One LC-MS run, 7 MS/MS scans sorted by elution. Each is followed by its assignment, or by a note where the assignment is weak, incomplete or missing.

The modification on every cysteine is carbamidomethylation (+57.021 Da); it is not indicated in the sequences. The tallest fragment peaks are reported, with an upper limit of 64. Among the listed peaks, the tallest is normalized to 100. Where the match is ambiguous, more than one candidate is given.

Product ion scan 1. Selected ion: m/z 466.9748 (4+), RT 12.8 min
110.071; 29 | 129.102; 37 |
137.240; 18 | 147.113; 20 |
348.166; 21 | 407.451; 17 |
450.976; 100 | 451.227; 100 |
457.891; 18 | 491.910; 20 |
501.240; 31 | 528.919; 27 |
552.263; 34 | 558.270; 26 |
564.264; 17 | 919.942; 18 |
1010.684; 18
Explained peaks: none
Top hit: not identified

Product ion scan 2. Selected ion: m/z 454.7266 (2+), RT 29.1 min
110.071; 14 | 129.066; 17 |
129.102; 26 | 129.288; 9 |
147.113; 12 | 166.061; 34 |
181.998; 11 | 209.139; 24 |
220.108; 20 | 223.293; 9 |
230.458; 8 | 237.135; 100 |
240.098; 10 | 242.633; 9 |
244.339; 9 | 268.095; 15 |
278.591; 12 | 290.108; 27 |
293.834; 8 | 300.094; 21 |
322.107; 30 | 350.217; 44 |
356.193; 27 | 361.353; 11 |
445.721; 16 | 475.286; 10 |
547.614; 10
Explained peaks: none
Top hit: unassigned

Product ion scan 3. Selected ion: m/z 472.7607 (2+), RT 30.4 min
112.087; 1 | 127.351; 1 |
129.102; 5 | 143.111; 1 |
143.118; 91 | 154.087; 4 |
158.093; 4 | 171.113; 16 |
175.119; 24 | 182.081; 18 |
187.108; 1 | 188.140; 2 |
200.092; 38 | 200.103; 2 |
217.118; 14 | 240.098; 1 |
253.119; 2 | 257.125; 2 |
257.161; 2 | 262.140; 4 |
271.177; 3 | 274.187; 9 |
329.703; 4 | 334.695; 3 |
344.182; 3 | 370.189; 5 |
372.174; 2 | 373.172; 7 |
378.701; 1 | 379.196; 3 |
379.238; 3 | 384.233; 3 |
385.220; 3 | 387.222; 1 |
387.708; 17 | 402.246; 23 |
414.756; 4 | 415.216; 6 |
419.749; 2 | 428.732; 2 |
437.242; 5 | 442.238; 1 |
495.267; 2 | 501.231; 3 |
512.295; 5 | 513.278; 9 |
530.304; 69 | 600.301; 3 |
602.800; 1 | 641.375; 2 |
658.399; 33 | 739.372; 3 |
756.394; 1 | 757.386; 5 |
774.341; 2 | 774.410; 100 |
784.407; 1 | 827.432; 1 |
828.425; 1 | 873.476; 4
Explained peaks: none
Top hit: not identified

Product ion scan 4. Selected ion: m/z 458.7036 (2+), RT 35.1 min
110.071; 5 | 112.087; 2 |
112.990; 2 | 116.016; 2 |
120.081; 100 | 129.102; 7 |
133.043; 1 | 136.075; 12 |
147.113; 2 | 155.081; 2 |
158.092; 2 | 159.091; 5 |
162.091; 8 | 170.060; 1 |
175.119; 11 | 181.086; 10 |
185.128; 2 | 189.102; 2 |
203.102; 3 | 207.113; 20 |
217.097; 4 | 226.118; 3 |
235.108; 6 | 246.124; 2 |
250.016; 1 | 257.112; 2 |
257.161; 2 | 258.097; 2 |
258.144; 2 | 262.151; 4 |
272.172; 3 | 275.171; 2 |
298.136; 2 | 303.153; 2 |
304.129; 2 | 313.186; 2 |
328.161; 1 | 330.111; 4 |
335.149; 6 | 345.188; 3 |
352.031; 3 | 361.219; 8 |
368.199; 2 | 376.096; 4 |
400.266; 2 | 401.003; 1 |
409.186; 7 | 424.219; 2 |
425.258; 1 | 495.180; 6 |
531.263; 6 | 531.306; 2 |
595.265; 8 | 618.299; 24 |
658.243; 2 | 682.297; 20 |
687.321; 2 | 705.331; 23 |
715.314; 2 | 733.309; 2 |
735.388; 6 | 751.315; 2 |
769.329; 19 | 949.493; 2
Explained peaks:
ion	m/z
y1 +R	175.12
y2 +S	262.15
y3 +M(ox)	409.19
y4 +W	595.27
y4^2	298.14
y5 +S	682.30
y6 +S	769.33
b2 +FS	235.11
y1-NH3	158.09
y3-CH4SO	345.19
y4-CH4SO	531.26
y5-CH4SO	618.30
y6-CH4SO	705.33
y6-H2O	751.32
b2-H2O	217.10
b3-H2O	304.13
a2	207.11
imm R-NH3	112.09
imm F	120.08
imm W	159.09
Top hit: FSSWM(ox)SR
Confidence in the match: 98%
Matched intensity: 66%

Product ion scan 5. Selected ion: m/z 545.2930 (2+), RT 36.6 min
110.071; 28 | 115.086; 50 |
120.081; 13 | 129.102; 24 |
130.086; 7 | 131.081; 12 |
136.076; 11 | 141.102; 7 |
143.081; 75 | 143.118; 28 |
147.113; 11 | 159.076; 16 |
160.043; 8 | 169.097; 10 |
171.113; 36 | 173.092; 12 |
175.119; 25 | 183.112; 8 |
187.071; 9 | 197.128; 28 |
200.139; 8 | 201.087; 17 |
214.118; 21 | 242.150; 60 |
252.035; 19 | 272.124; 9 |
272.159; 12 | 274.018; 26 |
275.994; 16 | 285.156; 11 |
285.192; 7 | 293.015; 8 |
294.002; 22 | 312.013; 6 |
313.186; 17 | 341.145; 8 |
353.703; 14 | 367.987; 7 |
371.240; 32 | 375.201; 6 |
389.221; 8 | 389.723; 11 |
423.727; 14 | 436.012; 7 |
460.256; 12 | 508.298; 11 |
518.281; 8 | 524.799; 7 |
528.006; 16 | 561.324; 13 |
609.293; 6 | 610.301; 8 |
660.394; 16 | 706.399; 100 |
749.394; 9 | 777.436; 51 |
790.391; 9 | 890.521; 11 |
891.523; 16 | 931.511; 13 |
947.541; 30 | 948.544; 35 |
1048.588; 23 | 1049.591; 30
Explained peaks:
ion	m/z
y1 +K	147.11
y6	660.39
y8^2 +DA	423.73
y1-H2O	129.10
y1-NH3	130.09
b3-H2O	341.15
Top hit: KDDALISAEK
Confidence in the match: 50%
Apparently also in the isolation window: AAVAAAETGLAPTHPVR (3+, m/z 544.63): b2 143.08, y1 175.12, b3 242.15, b4 313.19, y3 371.24, y4 508.30, y6 706.40, y7 777.44, y8 890.52, y9 947.54, y10 1048.59

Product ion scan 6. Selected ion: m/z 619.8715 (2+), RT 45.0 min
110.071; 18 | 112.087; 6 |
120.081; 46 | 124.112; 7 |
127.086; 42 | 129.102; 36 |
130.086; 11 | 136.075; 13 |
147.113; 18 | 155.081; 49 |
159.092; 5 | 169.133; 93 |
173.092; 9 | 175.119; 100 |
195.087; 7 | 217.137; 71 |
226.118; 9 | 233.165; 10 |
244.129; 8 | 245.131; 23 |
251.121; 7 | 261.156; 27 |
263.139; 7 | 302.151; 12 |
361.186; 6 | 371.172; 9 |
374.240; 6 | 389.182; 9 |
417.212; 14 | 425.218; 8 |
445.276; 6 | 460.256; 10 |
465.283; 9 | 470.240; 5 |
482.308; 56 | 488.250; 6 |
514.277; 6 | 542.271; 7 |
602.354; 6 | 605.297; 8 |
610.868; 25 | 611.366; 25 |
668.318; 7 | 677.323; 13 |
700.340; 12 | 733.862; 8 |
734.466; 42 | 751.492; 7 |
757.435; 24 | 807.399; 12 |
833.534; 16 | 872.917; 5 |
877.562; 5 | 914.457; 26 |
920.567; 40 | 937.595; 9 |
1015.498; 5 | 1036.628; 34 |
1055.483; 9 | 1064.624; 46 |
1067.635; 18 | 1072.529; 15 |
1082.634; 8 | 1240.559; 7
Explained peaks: none
Top hit: no reliable match

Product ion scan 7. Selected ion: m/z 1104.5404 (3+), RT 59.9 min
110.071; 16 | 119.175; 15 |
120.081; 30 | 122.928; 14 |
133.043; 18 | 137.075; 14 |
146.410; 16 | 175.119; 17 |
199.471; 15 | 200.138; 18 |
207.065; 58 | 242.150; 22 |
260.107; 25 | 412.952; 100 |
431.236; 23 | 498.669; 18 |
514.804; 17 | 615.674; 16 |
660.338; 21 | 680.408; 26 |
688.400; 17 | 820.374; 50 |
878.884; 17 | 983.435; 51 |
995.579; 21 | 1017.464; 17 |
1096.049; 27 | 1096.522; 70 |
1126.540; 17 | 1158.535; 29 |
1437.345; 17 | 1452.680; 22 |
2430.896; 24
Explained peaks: none
Top hit: not identified

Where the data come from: Experimental condition: organism: Brassica napus; material: rapeseed protein isolate; extract: alkaline extraction, acid precipitation, soluble at pH 7.2, ultrafiltration 3 kDa. Digestion of the proteins employed trypsin. Fragmentation: HCD; instrument: Orbitrap Exploris 480.